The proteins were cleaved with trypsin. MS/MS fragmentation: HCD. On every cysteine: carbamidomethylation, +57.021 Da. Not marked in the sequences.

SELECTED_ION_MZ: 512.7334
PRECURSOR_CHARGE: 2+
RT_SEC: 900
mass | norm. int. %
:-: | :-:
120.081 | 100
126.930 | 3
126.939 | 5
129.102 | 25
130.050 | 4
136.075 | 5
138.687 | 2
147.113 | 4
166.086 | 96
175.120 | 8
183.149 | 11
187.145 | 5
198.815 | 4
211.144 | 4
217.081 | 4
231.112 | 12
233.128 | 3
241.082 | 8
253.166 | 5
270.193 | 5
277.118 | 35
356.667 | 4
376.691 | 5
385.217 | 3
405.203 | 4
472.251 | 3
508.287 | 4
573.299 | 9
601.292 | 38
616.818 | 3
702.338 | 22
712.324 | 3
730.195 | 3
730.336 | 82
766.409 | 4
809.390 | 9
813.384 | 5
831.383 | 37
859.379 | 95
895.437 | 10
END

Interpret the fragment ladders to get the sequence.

The precursor ion (m/z 512.7334, charge 2+) has a neutral mass of 1023.452 Da.

b-ion ladder, read starting at the N-terminus, from a single proton (1.007):
b2 270.193: +269.186 = maybe L/I + R; order not shown
b3 385.217: +115.024 = D
b4 472.251: +87.034 = S
b5 601.292: +129.041 = E
b6 730.336: +129.044 = E
b7 859.379: +129.043 = E
Gap from the last b ion to MH+ - H2O: 147.07 = F

Combined: [269.186]DSEEEF. These steps give only the mass of each gap.

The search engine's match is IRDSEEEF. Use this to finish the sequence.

269.186 Da is IR, whose residues add up to 269.185.
The peptide's calculated mass is 1023.451 Da.

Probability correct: 99%
Interpreted peaks:
immonium F 120.081
y1 166.086
int. SE 217.081
b2-NH3 253.166
b2 270.193
y2-H2O 277.118
b6-H2O++ 356.667
b3 385.217
b4 472.251
a5 573.299
b5 601.292
a6 702.338
b6-H2O 712.324
b6 730.336
a7 831.383
b7 859.379